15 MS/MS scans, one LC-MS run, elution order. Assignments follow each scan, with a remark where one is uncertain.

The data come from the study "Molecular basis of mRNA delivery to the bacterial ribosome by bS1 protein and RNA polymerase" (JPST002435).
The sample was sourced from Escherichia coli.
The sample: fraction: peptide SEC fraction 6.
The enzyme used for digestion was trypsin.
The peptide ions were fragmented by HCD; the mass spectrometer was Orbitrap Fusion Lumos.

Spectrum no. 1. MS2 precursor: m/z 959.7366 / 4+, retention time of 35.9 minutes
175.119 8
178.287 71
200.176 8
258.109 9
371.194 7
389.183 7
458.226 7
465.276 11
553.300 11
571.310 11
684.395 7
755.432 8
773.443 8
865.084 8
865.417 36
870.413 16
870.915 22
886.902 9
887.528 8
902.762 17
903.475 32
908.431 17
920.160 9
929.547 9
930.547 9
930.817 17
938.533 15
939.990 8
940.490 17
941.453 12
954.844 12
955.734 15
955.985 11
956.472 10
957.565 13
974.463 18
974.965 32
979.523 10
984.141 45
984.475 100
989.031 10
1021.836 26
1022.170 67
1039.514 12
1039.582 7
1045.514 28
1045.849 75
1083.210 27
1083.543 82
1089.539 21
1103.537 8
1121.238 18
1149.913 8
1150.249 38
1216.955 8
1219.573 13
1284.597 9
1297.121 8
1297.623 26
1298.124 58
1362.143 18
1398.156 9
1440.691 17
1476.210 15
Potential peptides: {"TSSLSILAIAGVEPYQEKPGEEYMN[Deamidated]EAQLAHFRR": "50%", "TSSLSILAIAGVEPYQEKPGEEYMNEAQ[Deamidated]LAHFRR": "20%"}
Peak labels under the best match: y25+++ isotope at 984.48; y28+++ isotope at 1083.54; y27+++ isotope at 1045.85; y26+++ isotope at 1022.17; y21++ isotope at 1298.12; y25+++ at 984.14; y21+++ at 865.42; y16++ at 974.97; y27+++ at 1045.51; y28+++ at 1083.21; y21++ at 1297.62; y26+++ at 1021.84; y22++ at 1362.14; y22+++ at 908.43; b10+ at 957.57; y23+++ at 941.45; b6-H2O+ at 571.31; b3-H2O+ at 258.11; y18++ at 1103.54; b8-H2O+ at 755.43; y1+ at 175.12; b8+ at 773.44; y30+++ at 1149.91; b5-H2O+ at 458.23; b4-H2O+ at 371.19; b7-H2O+ at 684.40; int. PYQ at 389.18

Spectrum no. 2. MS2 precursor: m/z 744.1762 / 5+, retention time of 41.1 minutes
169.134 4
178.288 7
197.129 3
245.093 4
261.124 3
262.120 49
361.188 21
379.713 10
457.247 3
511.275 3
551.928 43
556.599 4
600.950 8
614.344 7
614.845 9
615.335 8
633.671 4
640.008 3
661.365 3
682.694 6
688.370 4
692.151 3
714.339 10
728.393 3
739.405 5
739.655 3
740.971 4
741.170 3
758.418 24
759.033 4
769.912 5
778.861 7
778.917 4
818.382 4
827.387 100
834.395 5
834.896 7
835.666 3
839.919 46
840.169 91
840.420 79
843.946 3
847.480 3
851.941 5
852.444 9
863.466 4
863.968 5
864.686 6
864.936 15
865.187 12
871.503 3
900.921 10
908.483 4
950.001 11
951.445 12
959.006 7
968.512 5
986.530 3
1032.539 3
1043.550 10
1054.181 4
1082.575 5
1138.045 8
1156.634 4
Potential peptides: {"FNVPVSDADIE[Methyl]KLPYITFPEGSEEHTYLHAQR": "20%", "FNVPVSD[Methyl]ADIEKLPYITFPEGSEEHTYLHAQR": "5%", "FNVPVSDAD[Methyl]IEKLPYITFPEGSEEHTYLHAQR": "5%"}
Peak labels under the best match: y14++ at 827.39; b2+ at 262.12; y14+++ at 551.93; b3+ at 361.19; y16++ at 951.45; b17-H2O++ at 950.00; y15++ at 900.92; y12++ at 714.34; b15++ isotope at 852.44; y15+++ at 600.95; y19++ at 1138.05; b17++ at 959.01; y13++ at 778.86; b15++ at 851.94; b16++ at 908.48; y19+++ at 759.03; y27+++ at 1054.18; int. VP-CO at 169.13; y14-H2O++ at 818.38; b2-NH3+ at 245.09; int. PY at 261.12; int. VP at 197.13; y4+ at 511.28; b18++ at 1032.54

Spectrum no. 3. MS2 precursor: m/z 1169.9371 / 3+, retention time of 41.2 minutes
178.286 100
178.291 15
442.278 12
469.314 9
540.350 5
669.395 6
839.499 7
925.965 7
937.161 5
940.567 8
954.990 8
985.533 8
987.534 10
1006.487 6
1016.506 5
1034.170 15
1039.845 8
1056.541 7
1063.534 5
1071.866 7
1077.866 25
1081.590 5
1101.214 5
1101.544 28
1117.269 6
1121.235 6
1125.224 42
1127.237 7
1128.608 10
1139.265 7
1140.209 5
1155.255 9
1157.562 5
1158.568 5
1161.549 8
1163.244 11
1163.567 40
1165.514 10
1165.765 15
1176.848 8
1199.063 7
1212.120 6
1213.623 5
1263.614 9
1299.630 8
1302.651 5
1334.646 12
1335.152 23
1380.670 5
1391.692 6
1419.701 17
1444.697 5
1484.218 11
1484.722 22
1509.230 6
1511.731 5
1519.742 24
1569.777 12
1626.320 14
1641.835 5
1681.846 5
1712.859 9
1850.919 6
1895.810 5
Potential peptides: {"KQLVAEGIAAIQC[Carbamidomethyl]GAFHNTTGGLTYFN[Deamidated]TTPLGR": "35%", "KQLVAEGIAAIQC[Carbamidomethyl]GAFHN[Deamidated]TTGGLTYFNTTPLGR": "30%"}
Peak labels under the best match: y25++ at 1335.15; y28++ at 1484.72; y31++ at 1626.32; y30++ at 1569.78; y4+ at 442.28; b4+ at 469.31; b18++ at 954.99; y24++ at 1299.63; y22-NH3++ at 1199.06; b8+ at 839.50; y17++ at 925.97; y32+++ at 1127.24; y26++ at 1391.69; b6+ at 669.40; y17+ at 1850.92; y29-NH3++ at 1511.73; y32-NH3++ at 1681.85; y20++ at 1063.53; b5+ at 540.35; y13-NH3+ at 1380.67

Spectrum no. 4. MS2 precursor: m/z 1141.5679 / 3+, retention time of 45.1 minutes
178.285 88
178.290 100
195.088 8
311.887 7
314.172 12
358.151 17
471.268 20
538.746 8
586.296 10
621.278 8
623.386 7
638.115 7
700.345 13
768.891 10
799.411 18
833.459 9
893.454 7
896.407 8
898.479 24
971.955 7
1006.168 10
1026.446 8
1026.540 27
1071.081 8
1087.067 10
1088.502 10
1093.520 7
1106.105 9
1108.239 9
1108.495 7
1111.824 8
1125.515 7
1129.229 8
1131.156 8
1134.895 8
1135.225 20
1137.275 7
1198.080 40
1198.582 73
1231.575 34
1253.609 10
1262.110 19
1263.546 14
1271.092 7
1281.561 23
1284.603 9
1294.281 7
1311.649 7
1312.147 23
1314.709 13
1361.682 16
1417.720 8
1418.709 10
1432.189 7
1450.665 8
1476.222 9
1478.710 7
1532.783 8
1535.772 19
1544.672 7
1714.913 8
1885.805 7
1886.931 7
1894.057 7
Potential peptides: {"GHYTQLVVQPLGWYN[Deamidated]EPLTVVMHGDDAPQR with an M+1 precursor": "65%", "GHYTQLVVQPLGWYNEPLTVVMHGDDAPQR with an M+2 precursor": "25%"}
Peak labels under the best match: y21++ at 1198.58; b9+ at 1026.54; b8+ at 898.48; y23++ at 1312.15; y4+ at 471.27; parent-H2O+++ at 1135.23; y14+ at 1535.77; b7+ at 799.41; b3+ at 358.15; y24++ at 1361.68; b6+ at 700.35; y5+ at 586.30; b25++ at 1418.71; y22-H2O++ at 1253.61; b26++ at 1476.22; b2+ at 195.09; y27++ at 1532.78; y9+ at 1026.45; b16+ at 1886.93; y10+ at 1125.52; y10-NH3+ at 1108.50; y17++ at 971.96; y19++ at 1093.52

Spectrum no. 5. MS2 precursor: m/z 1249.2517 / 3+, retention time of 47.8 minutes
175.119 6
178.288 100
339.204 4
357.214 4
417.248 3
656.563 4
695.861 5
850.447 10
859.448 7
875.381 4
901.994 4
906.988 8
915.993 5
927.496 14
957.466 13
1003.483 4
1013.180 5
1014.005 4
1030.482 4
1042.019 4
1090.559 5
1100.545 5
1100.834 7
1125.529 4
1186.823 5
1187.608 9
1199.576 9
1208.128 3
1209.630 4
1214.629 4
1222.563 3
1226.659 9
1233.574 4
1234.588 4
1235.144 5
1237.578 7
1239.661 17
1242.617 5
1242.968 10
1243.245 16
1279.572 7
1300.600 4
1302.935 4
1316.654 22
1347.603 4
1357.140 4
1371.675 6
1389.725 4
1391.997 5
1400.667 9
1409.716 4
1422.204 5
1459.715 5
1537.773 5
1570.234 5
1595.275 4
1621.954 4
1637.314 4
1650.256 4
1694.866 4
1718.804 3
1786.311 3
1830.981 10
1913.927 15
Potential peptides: {"IGYLC[Carbamidomethyl]SNHSISDAEDRLQGYYDALAESGIAANDR with an M+1 precursor": "90%"}
Peak labels: parent-NH3+++ at 1243.25; y22++ at 1199.58; y12+ at 1187.61; y26++ at 1400.67; b22++ at 1279.57; y1+ at 175.12; y19++ at 1042.02; y24++ at 1300.60; b12+ at 1347.60; y25++ at 1357.14; b18++ at 1030.48; y10+ at 1003.48

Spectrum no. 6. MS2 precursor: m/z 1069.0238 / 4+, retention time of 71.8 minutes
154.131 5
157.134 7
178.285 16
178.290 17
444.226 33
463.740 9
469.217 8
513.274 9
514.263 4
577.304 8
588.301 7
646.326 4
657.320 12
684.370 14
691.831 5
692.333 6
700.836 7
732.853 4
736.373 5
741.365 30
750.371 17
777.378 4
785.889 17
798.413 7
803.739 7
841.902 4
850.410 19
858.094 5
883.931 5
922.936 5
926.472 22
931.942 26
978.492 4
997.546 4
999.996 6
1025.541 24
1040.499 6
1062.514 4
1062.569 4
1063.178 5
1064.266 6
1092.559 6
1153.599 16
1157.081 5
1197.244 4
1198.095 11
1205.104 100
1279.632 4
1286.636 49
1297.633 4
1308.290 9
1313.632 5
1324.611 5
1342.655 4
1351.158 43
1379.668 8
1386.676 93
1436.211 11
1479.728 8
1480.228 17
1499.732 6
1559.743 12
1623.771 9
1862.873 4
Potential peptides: none found

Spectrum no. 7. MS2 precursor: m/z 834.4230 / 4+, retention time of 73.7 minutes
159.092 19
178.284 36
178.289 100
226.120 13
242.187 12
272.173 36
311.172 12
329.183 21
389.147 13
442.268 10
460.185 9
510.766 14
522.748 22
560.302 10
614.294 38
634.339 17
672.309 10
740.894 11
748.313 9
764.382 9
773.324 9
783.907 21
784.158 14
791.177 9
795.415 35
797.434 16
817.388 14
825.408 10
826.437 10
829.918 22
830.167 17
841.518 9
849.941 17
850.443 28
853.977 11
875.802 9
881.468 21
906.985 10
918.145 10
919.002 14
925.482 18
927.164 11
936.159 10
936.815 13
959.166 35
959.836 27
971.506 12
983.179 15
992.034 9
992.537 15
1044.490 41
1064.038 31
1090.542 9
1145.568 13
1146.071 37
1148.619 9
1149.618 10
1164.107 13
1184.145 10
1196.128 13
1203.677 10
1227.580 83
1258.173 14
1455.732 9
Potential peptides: {"SDWATMQFAAEIFEILNVPHHVEVVSAHR with an M+1 precursor": "90%"}
Peak labels: parent-NH3++++ at 829.92; y23+++ at 881.47; imm. W at 159.09; y11++ at 634.34; parent-NH3++++ isotope at 830.17; y7+ at 797.43; y17++ isotope at 992.54; b3+ at 389.15; y13++ at 740.89; y15++ at 853.98; y21++ at 1184.15; y17++ at 992.03; y20++ at 1148.62; b4+ at 460.19

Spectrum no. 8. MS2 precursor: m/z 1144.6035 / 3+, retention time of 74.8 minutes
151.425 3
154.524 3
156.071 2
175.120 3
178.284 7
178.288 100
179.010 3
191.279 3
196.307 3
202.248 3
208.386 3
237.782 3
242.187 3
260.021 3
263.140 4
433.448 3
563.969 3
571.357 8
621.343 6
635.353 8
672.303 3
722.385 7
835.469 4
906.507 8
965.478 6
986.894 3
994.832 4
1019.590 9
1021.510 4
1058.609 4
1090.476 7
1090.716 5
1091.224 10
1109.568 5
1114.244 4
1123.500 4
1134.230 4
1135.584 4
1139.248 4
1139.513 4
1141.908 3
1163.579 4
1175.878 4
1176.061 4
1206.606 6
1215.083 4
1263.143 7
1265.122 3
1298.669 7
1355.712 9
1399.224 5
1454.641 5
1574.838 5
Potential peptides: {"HFATFAYGLHLAEENVQLEQLLALSSPIYR with an M+1 precursor": "60%"}
Peak labels: y9+ at 1019.59; y8+ at 906.51; y5+ at 635.35; y6+ at 722.39; b23++ at 1298.67; b22++ at 1263.14; b21++ at 1206.61; b18++ at 1021.51; y7+ at 835.47; y1+ at 175.12

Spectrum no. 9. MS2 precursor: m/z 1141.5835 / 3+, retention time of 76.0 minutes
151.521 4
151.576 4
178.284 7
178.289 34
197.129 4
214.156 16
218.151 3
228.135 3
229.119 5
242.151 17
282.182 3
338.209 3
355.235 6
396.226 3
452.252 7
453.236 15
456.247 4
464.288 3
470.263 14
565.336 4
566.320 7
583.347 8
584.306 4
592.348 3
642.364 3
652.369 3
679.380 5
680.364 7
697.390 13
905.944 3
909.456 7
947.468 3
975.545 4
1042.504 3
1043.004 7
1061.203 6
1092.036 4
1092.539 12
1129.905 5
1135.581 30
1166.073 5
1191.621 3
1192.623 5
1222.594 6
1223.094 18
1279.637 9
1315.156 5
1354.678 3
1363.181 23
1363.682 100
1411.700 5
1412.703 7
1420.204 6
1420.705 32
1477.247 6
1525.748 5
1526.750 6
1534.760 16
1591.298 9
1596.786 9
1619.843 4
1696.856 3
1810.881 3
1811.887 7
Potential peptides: {"QILDLNPALN[Deamidated]FVC[Carbamidomethyl]IDVANGYSEHFVQFVAK": "75%", "QILDLNPALNFVC[Carbamidomethyl]IDVANGYSEHFVQFVAK with an M+1 precursor": "5%"}
Peak labels under the best match: y24++ at 1363.68; y25++ at 1420.71; parent-H2O+++ at 1135.58; y21++ at 1223.09; b2+ at 242.15; a2+ at 214.16; y27++ at 1534.76; b4-NH3+ at 453.24; b4+ at 470.26; b6+ at 697.39; y28++ at 1591.30; y22++ at 1279.64; y14+ at 1596.79; b5+ at 583.35; y12+ isotope at 1412.70; b6-NH3+ at 680.36; y18++ isotope at 1043.00; b5-NH3+ at 566.32; b4-H2O+ at 452.25; y16+ isotope at 1811.89; y26++ at 1477.25; y28+++ at 1061.20; b3+ at 355.24; y13+ isotope at 1526.75; b6-H2O+ at 679.38; int. LD at 229.12; y23++ at 1315.16; y13+ at 1525.75; y10+ isotope at 1192.62; y12+ at 1411.70; y8+ at 975.55; int. LDLN at 456.25; y19++ at 1092.04; b5-H2O+ at 565.34; b3-NH3+ at 338.21; y16++ at 905.94; y11+ at 1354.68; y10+ at 1191.62; y5+ at 592.35; y4+ at 464.29; int. LNPA at 396.23; y16+ at 1810.88; y2+ at 218.15; int. PAL at 282.18; int. LN at 228.14; y18++ at 1042.50

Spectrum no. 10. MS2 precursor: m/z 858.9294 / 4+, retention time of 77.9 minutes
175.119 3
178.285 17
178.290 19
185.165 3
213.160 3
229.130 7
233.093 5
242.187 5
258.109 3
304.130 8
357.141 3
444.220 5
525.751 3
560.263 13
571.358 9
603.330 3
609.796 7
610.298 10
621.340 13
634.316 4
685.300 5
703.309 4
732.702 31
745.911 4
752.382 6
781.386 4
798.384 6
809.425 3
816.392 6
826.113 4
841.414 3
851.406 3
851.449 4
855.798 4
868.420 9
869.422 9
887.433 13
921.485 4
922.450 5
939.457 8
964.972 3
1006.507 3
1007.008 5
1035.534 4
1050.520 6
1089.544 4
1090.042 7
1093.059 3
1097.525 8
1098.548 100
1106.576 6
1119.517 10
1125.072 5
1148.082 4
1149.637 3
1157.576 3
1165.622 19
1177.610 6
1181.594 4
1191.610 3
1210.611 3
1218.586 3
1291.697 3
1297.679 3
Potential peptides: {"ETLC[Carbamidomethyl]QALAYSVPSGDWYSLLAALNHEQAPAR with an M+1 precursor": "90%"}
Peak labels: y20++ at 1098.55; y20+++ at 732.70; b8+ at 887.43; b10-H2O+ at 1119.52; b8-H2O+ at 869.42; y20-NH3++ at 1090.04; y2-NH3+ at 229.13; b7-H2O+ at 798.38; b7+ at 816.39; y11+ at 1177.61; y10+ at 1106.58; y18++ isotope at 1007.01; b6-H2O+ at 685.30; y8+ at 922.45; y14++ at 745.91; b6+ at 703.31; y21++ at 1148.08; y9+ at 1035.53; y10-NH3+ at 1089.54; int. PSGD at 357.14; int. EQ at 258.11; b11-H2O+ at 1218.59; y1+ at 175.12; y18++ at 1006.51

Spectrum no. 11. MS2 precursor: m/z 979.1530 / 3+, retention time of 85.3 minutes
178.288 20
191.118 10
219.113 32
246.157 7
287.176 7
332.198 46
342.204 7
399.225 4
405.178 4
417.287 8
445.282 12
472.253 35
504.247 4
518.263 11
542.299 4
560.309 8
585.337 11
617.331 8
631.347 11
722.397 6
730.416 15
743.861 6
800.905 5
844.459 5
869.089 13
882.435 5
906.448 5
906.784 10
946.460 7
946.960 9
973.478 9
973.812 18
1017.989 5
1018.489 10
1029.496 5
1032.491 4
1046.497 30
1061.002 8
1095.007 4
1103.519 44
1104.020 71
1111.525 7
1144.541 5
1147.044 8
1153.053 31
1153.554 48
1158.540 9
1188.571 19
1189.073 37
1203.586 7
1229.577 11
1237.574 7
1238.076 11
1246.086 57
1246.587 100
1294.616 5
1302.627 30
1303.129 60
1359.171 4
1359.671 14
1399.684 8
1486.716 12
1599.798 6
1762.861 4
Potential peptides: {"FAIIDAVNGE[Methyl]EYLSGLAEC[Carbamidomethyl]FHLPEAR": "80%", "FAIIDAVNGEE[Methyl]YLSGLAEC[Carbamidomethyl]FHLPEAR": "10%"}
Peak labels under the best match: y22++ isotope at 1246.59; y19++ isotope at 1104.02; y23++ isotope at 1303.13; y22++ at 1246.09; y20++ isotope at 1153.55; b3+ at 332.20; y19++ at 1103.52; y21++ isotope at 1189.07; y4+ at 472.25; b2+ at 219.11; y20++ at 1153.05; y18++ at 1046.50; y23++ at 1302.63; y21++ at 1188.57; parent-NH3+++ isotope at 973.81; b7+ at 730.42; y13+ at 1486.72; b4+ at 445.28; y10+ at 1229.58; y22-NH3++ isotope at 1238.08; b6+ at 631.35; y5+ at 585.34; y24+++ isotope at 906.78; a2+ at 191.12; y17++ isotope at 1018.49; y9+ at 1158.54; y16++ isotope at 946.96; parent-NH3+++ at 973.48; b5+ at 560.31; a4+ at 417.29; y12+ at 1399.68; int. IID at 342.20; y16++ at 946.46; y22-NH3++ at 1237.57; y2+ at 246.16; y14+ at 1599.80; y13++ at 743.86; y6+ at 722.40; b8+ at 844.46; y8+ at 1029.50; y24+++ at 906.45; y17++ at 1017.99; y20-NH3++ at 1144.54; y19-NH3++ at 1095.01; y24++ at 1359.17; y15+ at 1762.86; b5-H2O+ at 542.30; int. IDAV at 399.23

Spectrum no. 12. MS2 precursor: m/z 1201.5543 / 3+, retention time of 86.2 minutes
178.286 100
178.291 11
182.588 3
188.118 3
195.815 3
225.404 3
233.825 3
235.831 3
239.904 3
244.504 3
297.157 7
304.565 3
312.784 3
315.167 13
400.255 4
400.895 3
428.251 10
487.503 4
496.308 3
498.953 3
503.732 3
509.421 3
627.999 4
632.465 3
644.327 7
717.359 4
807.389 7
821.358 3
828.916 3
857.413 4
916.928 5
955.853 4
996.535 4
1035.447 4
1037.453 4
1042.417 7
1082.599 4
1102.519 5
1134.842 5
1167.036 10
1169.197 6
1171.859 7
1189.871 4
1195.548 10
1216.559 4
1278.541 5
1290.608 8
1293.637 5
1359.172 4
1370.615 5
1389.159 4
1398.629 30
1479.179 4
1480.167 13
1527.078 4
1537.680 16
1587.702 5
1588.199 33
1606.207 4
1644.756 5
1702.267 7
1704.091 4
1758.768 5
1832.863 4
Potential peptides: {"VTNLTDYGC[Carbamidomethyl]FVEIEEGVEGLVHVSEM[Oxidation]DW[Oxidation]TNK": "35%"}
Peak labels: y27++ at 1588.20; y24++ at 1398.63; y26++ at 1537.68; b3+ at 315.17; y25++ at 1480.17; y20++ at 1167.04; b4+ at 428.25; parent-H2O+++ at 1195.55; b6+ at 644.33; b3-H2O+ at 297.16; y8+ at 1042.42; b7+ at 807.39; y29+++ at 1134.84; y10+ at 1278.54; y28++ at 1644.76; y19++ at 1102.52; y16++ at 916.93; b25++ at 1389.16; y21++ at 1216.56; y16+ at 1832.86; a4+ at 400.26; y18-NH3++ at 1037.45

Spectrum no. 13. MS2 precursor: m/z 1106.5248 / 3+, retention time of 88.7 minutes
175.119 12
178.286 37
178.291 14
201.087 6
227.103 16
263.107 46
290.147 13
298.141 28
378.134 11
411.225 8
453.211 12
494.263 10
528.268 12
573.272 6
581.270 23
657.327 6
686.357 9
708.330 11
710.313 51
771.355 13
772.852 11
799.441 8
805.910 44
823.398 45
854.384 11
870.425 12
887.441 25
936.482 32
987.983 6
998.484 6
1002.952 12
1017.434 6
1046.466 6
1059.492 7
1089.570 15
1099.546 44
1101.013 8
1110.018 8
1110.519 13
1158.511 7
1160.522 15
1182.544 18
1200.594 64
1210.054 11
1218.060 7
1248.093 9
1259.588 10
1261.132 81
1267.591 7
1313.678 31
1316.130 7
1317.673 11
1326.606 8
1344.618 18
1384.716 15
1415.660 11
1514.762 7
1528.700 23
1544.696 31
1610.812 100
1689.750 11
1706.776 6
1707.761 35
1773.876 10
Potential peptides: {"IEDGIN[Deamidated]QVQC[Carbamidomethyl]SVAEYPEAITYLLEQYDR": "70%", "IEDGINQ[Deamidated]VQC[Carbamidomethyl]SVAEYPEAITYLLEQYDR": "30%"}
Peak labels under the best match: y13+ at 1610.81; y9+ at 1200.59; y5+ at 710.31; y6+ at 823.40; y13++ at 805.91; y8+ at 1099.55; b15+ at 1707.76; y7+ at 936.48; b14+ at 1544.70; y10+ at 1313.68; int. PEA at 298.14; y14++ at 887.44; y4+ at 581.27; b12+ at 1344.62; int. PE at 227.10; y11+ at 1384.72; y2+ at 290.15; b7+ at 771.36; y1+ at 175.12; b8+ at 870.43; b5+ at 528.27; y3+ at 453.21; b15-H2O+ at 1689.75; b13+ at 1415.66; y14+ at 1773.88; int. PEAI at 411.23; b12-H2O+ at 1326.61; b10+ at 1158.51; b9+ at 998.48; int. AE at 201.09

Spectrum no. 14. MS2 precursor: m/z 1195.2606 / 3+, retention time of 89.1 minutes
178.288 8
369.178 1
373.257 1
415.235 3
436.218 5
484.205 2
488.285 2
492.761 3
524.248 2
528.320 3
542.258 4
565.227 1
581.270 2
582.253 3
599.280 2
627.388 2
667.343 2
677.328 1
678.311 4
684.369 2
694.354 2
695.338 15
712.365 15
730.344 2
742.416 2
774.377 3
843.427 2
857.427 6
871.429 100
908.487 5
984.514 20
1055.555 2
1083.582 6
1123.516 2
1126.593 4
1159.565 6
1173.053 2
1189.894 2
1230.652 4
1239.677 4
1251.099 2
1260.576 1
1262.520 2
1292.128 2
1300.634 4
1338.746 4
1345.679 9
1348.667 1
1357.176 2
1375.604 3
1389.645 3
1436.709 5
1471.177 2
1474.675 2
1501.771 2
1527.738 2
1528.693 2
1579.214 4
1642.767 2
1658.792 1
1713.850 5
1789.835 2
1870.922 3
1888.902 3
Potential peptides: {"EANNLGIPVFAIVDTNSDPDGVDFVIPGNDDAIR[Methyl]": "55%", "EANNLGIPVFAIVDTNSDPDGVDFVIPGNDD[Methyl]AIR": "30%"}
Peak labels under the best match: y8+ at 871.43; y9+ at 984.51; b7-NH3+ at 695.34; b7+ at 712.37; y12+ at 1345.68; y10+ at 1083.58; y16++ at 857.43; b9+ at 908.49; y8++ at 436.22; y27++ at 1436.71; y16+ at 1713.85; b5+ at 542.26; b12+ at 1239.68; b11+ at 1126.59; b13+ at 1338.75; y11+ at 1230.65; int. PVFAI at 528.32; b18+ at 1870.92; int. PVFA at 415.24; y7+ at 774.38; b6-NH3+ at 582.25; y9++ at 492.76; int. PVFAIV at 627.39; int. PDGVD at 484.21; b10+ at 1055.56; b6+ at 599.28; y4+ at 488.29; b7-H2O+ at 694.35; y22++ at 1173.05; a7+ at 684.37; b5-H2O+ at 524.25; b6-H2O+ at 581.27; y14+ at 1501.77; y21++ at 1123.52; y3+ at 373.26; int. PDGV at 369.18

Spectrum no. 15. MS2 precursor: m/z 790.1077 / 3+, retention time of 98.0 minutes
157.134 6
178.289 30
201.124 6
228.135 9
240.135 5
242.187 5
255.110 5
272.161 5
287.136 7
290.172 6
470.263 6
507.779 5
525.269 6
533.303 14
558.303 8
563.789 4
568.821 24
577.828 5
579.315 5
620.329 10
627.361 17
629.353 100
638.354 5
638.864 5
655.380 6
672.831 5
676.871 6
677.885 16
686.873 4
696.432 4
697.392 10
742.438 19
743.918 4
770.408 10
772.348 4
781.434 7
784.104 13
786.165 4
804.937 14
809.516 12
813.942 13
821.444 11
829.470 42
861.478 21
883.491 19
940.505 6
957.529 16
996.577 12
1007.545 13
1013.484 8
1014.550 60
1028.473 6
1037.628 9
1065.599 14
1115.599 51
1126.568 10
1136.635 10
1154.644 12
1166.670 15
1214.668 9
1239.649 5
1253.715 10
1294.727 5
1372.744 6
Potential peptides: {"AGVSNLLDILSAVTGQSIPELE[Methyl]K": "85%"}
Peak labels: y5+ at 629.35; y9+ at 1014.55; y10+ at 1115.60; y7+ at 829.47; b9+ at 883.49; y6+ at 742.44; y8+ at 957.53; b11-H2O+ at 1065.60; parent-H2O+++ at 784.10; b10+ at 996.58; b12+ at 1154.64; b13+ at 1253.72; b12-H2O+ at 1136.64; b8+ at 770.41; y11+ at 1214.67; b3+ at 228.14; y10++ at 558.30; int. TGQ at 287.14; int. LS at 201.12; y8-NH3+ at 940.51; y13+ at 1372.74; y8-H2O++ at 470.26; b6-NH3+ at 525.27; y2+ at 290.17; b7+ at 655.38; y9++ at 507.78; b7-NH3+ at 638.35; y2-H2O+ at 272.16; y13++ at 686.87